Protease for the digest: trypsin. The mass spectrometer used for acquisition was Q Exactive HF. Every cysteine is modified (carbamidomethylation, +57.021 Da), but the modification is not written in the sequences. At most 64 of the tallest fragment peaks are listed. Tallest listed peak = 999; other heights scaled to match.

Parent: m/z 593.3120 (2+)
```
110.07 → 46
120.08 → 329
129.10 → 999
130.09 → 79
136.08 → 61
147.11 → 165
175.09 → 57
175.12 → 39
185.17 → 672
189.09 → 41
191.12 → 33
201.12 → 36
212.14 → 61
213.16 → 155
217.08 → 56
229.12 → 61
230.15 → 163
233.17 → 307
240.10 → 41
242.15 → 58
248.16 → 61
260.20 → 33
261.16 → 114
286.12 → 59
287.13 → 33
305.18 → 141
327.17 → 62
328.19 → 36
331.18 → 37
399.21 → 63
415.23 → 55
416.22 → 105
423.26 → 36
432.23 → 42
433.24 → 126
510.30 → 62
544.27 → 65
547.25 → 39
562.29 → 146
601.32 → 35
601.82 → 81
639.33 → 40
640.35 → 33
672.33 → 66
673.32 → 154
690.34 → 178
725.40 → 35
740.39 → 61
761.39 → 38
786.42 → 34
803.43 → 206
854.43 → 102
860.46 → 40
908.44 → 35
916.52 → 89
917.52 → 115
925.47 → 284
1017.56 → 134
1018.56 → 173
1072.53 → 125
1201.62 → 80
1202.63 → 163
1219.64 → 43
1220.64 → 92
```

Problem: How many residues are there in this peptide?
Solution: 10 amino acid residues.

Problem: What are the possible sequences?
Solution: IFANTESYLK, 99%

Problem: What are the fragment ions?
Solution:
- imm(F), 120.08
- y_1-18, 129.10
- y_1-17, 130.09
- imm(Y), 136.08
- y_1, 147.11
- a_2, 233.17
- y_2, 260.20
- b_2, 261.16
- y_3, 423.26
- y_4, 510.30
- y_5, 639.33
- y_6, 740.39
- y_7, 854.43
- y_8-17, 908.44
- y_8, 925.47
- y_9, 1072.53

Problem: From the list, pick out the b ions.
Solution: b2.

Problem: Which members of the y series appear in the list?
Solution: y1, y2, y3, y4, y5, y6, y7, y8 and y9.

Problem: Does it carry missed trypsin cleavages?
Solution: None.

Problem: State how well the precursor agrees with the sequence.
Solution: We calculate m/z 593.3111, so the error is +1.4 ppm.